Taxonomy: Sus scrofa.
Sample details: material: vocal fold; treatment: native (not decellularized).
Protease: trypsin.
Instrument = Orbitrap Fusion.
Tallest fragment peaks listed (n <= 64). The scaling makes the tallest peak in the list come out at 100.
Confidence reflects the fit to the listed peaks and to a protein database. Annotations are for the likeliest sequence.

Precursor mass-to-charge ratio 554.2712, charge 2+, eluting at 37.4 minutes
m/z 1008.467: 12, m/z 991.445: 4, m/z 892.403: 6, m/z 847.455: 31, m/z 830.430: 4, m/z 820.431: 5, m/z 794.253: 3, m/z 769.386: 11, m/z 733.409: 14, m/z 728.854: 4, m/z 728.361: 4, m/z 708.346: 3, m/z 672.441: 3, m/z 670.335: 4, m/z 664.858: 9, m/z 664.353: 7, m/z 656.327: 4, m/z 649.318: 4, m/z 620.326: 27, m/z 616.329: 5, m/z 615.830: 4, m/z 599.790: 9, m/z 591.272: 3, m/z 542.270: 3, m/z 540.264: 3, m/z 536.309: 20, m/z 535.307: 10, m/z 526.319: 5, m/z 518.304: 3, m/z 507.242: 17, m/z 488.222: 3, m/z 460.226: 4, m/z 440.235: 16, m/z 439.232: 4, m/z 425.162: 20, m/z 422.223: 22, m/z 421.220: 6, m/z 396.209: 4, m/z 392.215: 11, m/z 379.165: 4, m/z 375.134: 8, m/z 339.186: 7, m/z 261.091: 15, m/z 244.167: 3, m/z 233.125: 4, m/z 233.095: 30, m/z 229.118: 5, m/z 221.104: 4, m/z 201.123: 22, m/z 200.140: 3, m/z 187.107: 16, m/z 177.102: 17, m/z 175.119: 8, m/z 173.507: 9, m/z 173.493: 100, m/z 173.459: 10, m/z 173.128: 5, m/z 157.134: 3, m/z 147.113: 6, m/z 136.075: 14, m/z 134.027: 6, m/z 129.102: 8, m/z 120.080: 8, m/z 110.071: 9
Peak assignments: y1 +K at 147.11, y4 +SGT at 392.22, y5 +D at 507.24, y6 +I at 620.33, y7 +L at 733.41, y8 +N at 847.46, y9 +C(+58.01) at 1008.47, b2 +VC(+58.01) at 261.09, b3 +N at 375.13, b4 +L at 488.22, y1-18 at 129.10, y8-17 at 830.43, y9-17 at 991.45, a2 at 233.10, a4 at 460.23
Best candidate: VC(+58.01)NLIDSGTK (confidence 99%)
Mods: carboxymethylation on C2; Chemical formula: C45H78N12O18S; Precursor error: +0.1 ppm; Matched intensity: 30%; Backbone bonds with an ion: 7 of 9; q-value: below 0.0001; Precursor neutral mass: 1106.528 Da